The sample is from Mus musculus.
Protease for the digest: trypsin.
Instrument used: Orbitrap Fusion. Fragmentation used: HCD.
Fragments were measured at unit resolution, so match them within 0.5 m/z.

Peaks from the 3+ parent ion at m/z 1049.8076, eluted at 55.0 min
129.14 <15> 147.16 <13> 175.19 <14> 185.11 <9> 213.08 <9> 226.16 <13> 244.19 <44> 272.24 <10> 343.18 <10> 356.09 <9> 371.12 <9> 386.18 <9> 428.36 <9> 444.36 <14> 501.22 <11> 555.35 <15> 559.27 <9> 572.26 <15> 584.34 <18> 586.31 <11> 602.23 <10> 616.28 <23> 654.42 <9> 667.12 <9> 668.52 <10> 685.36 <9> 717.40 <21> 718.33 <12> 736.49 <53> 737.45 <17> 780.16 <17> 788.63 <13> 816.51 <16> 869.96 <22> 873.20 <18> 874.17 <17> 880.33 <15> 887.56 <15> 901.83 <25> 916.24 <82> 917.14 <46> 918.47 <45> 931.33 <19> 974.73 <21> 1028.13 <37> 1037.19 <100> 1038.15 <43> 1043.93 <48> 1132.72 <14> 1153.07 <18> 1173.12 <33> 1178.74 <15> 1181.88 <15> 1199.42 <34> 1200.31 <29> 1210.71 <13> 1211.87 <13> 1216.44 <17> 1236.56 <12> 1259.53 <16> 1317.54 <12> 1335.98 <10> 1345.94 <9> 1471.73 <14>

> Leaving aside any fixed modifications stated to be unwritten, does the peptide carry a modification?
No reportable modification.

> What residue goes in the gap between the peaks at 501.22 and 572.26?
That is a gap of 71.04, so it matches alanine (A) (residue mass 71.04).

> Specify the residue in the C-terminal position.
It is lysine (K).

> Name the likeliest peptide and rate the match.
* AISNDALDSSTPGSEGSSPDAQEDVTGDSLPK - 0.99

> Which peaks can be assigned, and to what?
129.14 (y1-H2O), 147.16 (y1), 185.11 (b2), 226.16 (y2-H2O), 244.19 (y2), 272.24 (b3), 386.18 (b4), 444.36 (y4), 501.22 (b5), 555.35 (b6-NH3), 559.27 (y5), 572.26 (b6), 616.28 (y6), 685.36 (b7), 717.40 (y7), 718.33 (y7 isotope), 736.49 (y14++), 780.16 (y15++), 816.51 (y8), 887.56 (b19++ or b9), 916.24 (y18++), 931.33 (y9), 1028.13 (y21-H2O++), 1037.19 (y21++), 1043.93 (precursor-H2O+++), 1216.44 (b25++), 1259.53 (y12), 1471.73 (y14)

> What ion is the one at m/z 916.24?
The ion observed at m/z 916.24 is y18++. It represents the last 18 residues (EGSSPDAQEDVTGDSLPK), charge 2+.

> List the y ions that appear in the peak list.
y1, y2, y4, y5, y6, y7, y8, y9, y12, y14, y15, y18 and y21.